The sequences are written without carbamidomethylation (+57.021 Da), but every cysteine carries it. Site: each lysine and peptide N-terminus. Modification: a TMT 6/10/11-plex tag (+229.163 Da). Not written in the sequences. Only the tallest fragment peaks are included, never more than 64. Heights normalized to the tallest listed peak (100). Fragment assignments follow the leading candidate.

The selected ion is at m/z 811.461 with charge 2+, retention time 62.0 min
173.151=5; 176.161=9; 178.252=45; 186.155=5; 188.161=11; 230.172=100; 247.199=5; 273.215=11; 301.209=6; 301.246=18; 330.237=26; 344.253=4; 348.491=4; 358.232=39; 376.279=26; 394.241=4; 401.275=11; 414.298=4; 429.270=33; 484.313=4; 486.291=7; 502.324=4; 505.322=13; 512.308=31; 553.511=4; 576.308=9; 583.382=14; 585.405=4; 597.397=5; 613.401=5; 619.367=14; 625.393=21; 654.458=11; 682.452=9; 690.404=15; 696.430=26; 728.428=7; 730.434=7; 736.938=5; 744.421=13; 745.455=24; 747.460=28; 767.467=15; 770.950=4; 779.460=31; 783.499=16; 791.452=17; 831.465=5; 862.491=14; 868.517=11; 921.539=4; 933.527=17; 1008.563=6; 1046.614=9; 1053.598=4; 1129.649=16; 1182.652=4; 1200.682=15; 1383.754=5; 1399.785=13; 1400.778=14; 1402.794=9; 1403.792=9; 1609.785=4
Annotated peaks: cleaved tag at 230.17, a1 at 330.24, b1 at 358.23, y1 at 376.28, a2 at 401.28, b2 at 429.27, y2 at 505.32, b3-CH4SO at 512.31, b3 at 576.31, y3 at 619.37, b4-CH4SO at 625.39, y4 at 690.40, b5-CH4SO at 696.43, b6-CH4SO at 767.47, precursor-CH4SO^2+ at 779.46, y5 at 791.45, b6 at 831.47, y6 at 862.49, b7-CH4SO at 868.52, y7 at 933.53, y8 at 1046.61, b9-CH4SO at 1053.60, y9-CH4SO at 1129.65, y10-CH4SO at 1200.68
What it could be:
- QAM[Oxidation]LAATANEK - 0.99
Molecular formula: C63[13C]8H122N16[15N]2O22S
Intensity explained: 59%
Protein: S-adenosyl-L-methionine-dependent methyltransferase (Dhaf_1131, B8FZW7)
Location: 233-243
Protein's organism: Desulfitobacterium hafniense
Measured neutral mass: 1620.907 Da

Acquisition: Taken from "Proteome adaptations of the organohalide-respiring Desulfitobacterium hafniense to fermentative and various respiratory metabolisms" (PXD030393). Origin (species): Desulfitobacterium hafniense DCB-2. Experimental condition: strain: DCB-2; material: cells; extract: OFF-Gel peptide fraction; fraction: 07. The digest was prepared with trypsin. Instrument: Orbitrap Fusion Lumos; fragmentation: HCD.